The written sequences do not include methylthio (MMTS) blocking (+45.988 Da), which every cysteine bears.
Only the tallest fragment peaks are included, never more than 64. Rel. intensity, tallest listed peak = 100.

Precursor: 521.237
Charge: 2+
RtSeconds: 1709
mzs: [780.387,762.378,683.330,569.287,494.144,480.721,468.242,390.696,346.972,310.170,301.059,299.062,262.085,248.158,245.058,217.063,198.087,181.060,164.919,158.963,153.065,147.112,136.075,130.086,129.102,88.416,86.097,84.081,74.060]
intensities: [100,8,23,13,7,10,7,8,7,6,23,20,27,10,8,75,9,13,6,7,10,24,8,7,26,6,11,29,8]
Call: M(+15.99)NPNTTGYK
P(correct): 99%
Not ruled out: none
Calculated monoisotopic mass: 1040.4597 Da; Explained intensity: 60%; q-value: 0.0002; Protein: tRNA (guanine(26)-N(2))-dimethyltransferase, mitochondrial (TRM1, P15565); Location: 502-510; Neutral mass: 1040.459 Da; Order not shown by the fragments: M1-N2, T6-G7
Fragment annotation: 74.060 -> Imm-T, 84.081 -> Imm-K-NH3, 129.102 -> y1-H2O, 130.086 -> y1-NH3, 136.075 -> Imm-Y, 147.112 -> y1, 198.087 -> b2-CH4SO, 245.058 -> b2-NH3, 262.085 -> b2, 310.170 -> y2, 390.696 -> y7^2, 468.242 -> y4, 569.287 -> y5, 683.330 -> y6, 762.378 -> y7-H2O, 780.387 -> y7

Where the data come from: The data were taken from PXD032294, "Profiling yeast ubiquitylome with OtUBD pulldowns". Organism(s): Saccharomyces cerevisiae. The sample was digested using trypsin. The mass spectrometer used for acquisition was Q Exactive.